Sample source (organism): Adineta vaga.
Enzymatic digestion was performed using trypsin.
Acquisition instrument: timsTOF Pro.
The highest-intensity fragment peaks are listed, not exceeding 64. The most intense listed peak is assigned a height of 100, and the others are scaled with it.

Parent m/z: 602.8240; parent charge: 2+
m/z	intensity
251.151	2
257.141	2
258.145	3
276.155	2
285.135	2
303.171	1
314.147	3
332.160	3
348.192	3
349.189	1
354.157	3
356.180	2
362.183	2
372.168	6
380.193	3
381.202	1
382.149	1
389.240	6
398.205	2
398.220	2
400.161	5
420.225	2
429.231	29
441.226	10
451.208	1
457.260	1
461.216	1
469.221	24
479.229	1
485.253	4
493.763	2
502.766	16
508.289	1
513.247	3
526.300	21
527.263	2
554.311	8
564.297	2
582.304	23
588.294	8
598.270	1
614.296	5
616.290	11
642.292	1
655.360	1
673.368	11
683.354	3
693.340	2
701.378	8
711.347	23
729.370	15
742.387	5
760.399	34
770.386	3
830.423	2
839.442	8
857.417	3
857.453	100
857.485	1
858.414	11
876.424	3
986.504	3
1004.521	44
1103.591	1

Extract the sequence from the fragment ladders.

The precursor, m/z 602.8240 with charge state 2+, has neutral mass 1203.633 Da.

We read the y series from the C-terminus, starting from water plus a proton (19.018):
y2 276.155: +257.137 = tentatively E + K, or R + T, order unknown
y3 389.240: +113.085 = L/I
y4 526.300: +137.060 = H
y5 673.368: +147.068 = F
y6 760.399: +87.031 = S
y7 857.453: +97.054 = P
y8 1004.521: +147.068 = F
y9 1103.591: +99.070 = V
From the last y ion up to MH+: 101.05 = T

From these steps alone: TVFPSFHL[gap 257.137]. L = Leu or Ile.

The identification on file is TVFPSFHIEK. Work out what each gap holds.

257.137: EK, 257.138 by calculation
Its calculated mass is 1203.629 Da, and the precursor gives 1203.633.

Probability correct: 0.99
Marked peaks:
mz,ion
276.155,y2+
389.240,y3+
526.300,y4+
673.368,y5+
760.399,y6+
857.453,y7+
429.231,y7++
1004.521,y8+
502.766,y8++
1103.591,y9+
348.192,b3+
258.145,y2-H2O+
508.289,y4-H2O+
655.360,y5-H2O+
742.387,y6-H2O+
839.442,y7-H2O+
420.225,y7-H2O++
986.504,y8-H2O+
493.763,y8-H2O++
251.151,int(HI)
257.141,int(FH-CO)
285.135,int(FH)
332.160,int(FPS)
354.157,int(SFH-H2O)
362.183,int(HIE-H2O)
372.168,int(SFH)
380.193,int(HIE)
398.220,int(FHI)
469.221,int(PSFH)
479.229,int(FPSF)
485.253,int(SFHI)
527.263,int(FHIE)
582.304,int(PSFHI)
711.347,int(PSFHIE)